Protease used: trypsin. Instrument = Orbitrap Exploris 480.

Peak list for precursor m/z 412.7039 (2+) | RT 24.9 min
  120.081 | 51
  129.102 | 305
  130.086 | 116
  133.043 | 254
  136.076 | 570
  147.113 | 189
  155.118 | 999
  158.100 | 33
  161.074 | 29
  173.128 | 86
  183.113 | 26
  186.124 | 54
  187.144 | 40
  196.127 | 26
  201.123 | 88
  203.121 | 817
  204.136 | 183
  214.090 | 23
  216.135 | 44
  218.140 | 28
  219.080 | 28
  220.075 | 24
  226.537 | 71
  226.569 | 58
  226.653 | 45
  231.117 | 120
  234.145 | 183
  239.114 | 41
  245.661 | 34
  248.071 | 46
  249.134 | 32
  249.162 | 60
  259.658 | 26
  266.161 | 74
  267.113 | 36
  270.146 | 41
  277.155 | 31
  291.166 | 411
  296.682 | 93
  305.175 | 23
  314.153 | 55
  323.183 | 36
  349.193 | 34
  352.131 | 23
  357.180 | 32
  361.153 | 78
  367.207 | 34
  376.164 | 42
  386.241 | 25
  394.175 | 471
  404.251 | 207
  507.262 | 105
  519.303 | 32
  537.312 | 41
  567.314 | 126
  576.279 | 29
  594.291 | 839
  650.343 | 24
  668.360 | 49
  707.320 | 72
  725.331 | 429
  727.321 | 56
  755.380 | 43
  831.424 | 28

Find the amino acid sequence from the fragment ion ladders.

Precursor: m/z 412.7039; charge: 2+; neutral mass: 823.393 Da.

y-ion series, C-terminus onward, starting at 19.018 (water plus a proton):
y1 147.113: +128.095 = K
y2 234.145: +87.032 = S
y3 394.175: +160.030 = C(+57.02)
y4 507.262: +113.087 = L/I
y5 594.291: +87.029 = S
y6 725.331: +131.040 = M
Gap between the last y ion and the whole peptide (MH+): 99.07 = V

Record: peptide VMSLC(+57.02)SK, matched; mass 823.393 Da, calculated. The masses do not tell L from I, so that choice is not read from the ladders.

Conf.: very strong
Fragment annotation: 129.102 = y1-18 | 130.086 = y1-17 | 133.043 = immonium C(cam) | 147.113 = y1 | 173.128 = int. SL-28 | 183.113 = int. SL-18 | 201.123 = int. SL | 203.121 = a2 | 216.135 = y2-18 | 219.080 = int. MS | 220.075 = int. C(+57.02)S-28 | 231.117 = b2 | 234.145 = y2 | 248.071 = int. C(+57.02)S | 361.153 = int. SLC(+57.02) | 376.164 = y3-18 | 394.175 = y3 | 507.262 = y4 | 576.279 = y5-18 | 594.291 = y5 | 707.320 = y6-18 | 725.331 = y6
Probably co-isolated: KHTIGMYLSGK [z=3] - 204.136 = y2 | 266.161 = b2 | 291.166 = y3 | 367.207 = b3 | 404.251 = y4 | 537.312 = b5 | 567.314 = y5 | 755.380 = y7 | 831.424 = b7